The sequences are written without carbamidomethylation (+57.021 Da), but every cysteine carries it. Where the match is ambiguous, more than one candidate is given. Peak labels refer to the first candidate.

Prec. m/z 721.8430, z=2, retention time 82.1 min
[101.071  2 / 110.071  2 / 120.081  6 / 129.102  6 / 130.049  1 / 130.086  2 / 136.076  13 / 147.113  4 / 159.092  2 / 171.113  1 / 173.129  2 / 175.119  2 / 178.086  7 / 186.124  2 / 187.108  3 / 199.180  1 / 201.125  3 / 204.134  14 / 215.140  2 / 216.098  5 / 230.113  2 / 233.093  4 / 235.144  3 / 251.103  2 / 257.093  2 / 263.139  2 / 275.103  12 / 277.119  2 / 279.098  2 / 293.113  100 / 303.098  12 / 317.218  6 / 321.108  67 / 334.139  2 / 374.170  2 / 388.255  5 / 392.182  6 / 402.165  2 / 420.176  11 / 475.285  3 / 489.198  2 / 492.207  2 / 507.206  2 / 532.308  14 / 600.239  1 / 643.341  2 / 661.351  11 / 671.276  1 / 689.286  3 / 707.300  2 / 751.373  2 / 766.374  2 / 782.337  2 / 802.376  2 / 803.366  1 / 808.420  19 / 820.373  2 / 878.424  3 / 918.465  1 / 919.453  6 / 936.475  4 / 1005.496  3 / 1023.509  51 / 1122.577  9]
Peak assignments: 101.071 Q immonium, 120.081 F immonium, 129.102 y1-H2O, 130.049 a1, 130.086 y1-NH3, 136.076 Y immonium, 147.113 y1, 171.113 int(LG), 186.124 y2-H2O, 187.108 y2-NH3, 204.134 y2, 216.098 int(SQ), 235.144 int(YV-CO), 263.139 int(YV), 277.119 int(FE), 293.113 a2, 303.098 b2-H2O, 317.218 y3, 321.108 b2, 334.139 int(FEG), 388.255 y4, 392.182 a3, 402.165 b3-H2O, 420.176 b3, 475.285 y5, 489.198 b4-H2O, 492.207 int(SQFE), 507.206 b4, 532.308 y6, 643.341 y7-H2O, 661.351 y7, 782.337 b6, 808.420 y8, 918.465 y9-H2O, 919.453 y9-NH3, 936.475 y9, 1005.496 y10-H2O, 1023.509 y10, 1122.577 y11
Candidates, best first:
1. [+42.0106]-DYVSQFEGSALGK | 0.70
2. other | 0.30
Measured neutral mass: 1441.671 Da

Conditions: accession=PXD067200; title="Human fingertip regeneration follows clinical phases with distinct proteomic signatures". Derived from Homo sapiens. Experimental condition: material: wound fluid; clinical group: fingertip amputation wound; treatment: silicone finger cap. Digestion was done with trypsin. Source instrument: Q Exactive HF.